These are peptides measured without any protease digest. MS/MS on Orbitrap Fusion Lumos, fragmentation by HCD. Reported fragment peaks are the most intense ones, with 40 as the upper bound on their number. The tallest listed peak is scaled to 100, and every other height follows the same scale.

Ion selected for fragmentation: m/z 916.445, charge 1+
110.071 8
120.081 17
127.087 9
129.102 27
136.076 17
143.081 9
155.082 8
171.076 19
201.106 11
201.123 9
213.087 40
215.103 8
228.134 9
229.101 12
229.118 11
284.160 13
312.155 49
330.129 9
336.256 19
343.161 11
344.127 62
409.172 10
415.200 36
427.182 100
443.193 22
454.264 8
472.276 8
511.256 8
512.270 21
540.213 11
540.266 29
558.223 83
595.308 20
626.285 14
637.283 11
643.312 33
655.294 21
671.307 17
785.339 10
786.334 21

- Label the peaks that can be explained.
  b2 +MP	229.101
b3 +D	344.127
b4 +V	443.193
b5 +D	558.223
b6 +L	671.307
y2-H2O	228.134
b5-H2O	540.213
a2	201.106
a4	415.200
a6	643.312
internal-PDV	312.155
internal-DVD	330.129
internal-DLN	343.161
internal-PDVD	427.182
internal-PDVDL	540.266

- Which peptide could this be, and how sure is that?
  * MPDVDLNL [high]